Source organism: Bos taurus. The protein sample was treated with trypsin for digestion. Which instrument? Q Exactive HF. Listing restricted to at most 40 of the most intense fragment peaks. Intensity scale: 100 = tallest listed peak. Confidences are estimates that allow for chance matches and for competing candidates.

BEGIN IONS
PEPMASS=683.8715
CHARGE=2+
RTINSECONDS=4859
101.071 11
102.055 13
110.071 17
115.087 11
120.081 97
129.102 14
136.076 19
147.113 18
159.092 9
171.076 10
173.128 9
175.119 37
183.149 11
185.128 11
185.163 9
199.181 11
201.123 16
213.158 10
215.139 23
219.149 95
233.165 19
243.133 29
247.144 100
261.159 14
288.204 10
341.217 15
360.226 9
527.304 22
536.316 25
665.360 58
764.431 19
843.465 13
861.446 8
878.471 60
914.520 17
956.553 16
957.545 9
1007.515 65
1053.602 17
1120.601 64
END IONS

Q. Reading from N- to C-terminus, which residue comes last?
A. Arginine, symbol R.

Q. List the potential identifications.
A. VFLENVETFIR (prob. 99%)

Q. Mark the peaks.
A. 102.055 immonium E, 120.081 immonium F, 175.119 y(1), 215.139 int. LE-CO, 219.149 a(2), 233.165 int. FL-CO, 243.133 int. LE, 247.144 b(2), 261.159 int. FL, 288.204 y(2), 360.226 b(3), 536.316 y(4), 665.360 y(5), 764.431 y(6), 861.446 y(7)-NH3, 878.471 y(7), 1007.515 y(8), 1120.601 y(9)

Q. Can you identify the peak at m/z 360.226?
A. At m/z 360.226 the ion is b(3), which denotes the first 3 residues (VFL), charge 1+.

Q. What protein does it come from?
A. Elongator complex protein 1 (ELP1, E1BBQ3), residues 762 to 772.